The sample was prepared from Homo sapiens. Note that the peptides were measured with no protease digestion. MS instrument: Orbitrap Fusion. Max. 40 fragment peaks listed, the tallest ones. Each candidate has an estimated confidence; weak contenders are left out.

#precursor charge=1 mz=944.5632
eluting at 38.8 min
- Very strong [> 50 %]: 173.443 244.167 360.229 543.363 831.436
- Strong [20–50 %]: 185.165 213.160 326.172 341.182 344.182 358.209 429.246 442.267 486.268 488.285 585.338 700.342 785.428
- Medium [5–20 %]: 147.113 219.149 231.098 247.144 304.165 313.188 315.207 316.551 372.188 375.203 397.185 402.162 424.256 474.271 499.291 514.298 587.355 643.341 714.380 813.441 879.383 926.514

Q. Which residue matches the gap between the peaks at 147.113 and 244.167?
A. The step is 97.054; proline (P) has residue mass 97.053 and matches it.

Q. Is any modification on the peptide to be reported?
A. Modifications to report: none.

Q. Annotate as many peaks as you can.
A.
| m/z | ion |
|---|---|
| 147.113 | y1 +K |
| 244.167 | y2 +P |
| 358.209 | y3 +N |
| 429.246 | y4 +A |
| 486.268 | y5 +G |
| 585.338 | y6 +V |
| 213.160 | b2 +VI |
| 360.229 | b3 +F |
| 587.355 | b6 +VGA |
| 185.165 | a2 |
| 304.165 | internal FVG |
| 375.203 | internal FVGA |

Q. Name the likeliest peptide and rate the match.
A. VIFVGANPK
Match probability: 0.99

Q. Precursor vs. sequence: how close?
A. The mass error is +7.2 ppm, as the calculated m/z is 944.5564.

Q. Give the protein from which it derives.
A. Putative inactive neutral ceramidase B (ASAH2B, P0C7U1), residues 59 to 67; number of other genes with the same peptide: 1.

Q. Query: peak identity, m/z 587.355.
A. mz=587.355; ion=b6; description=the first 6 residues (VIFVGA), charge 1+

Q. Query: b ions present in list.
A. b2, b3 and b6.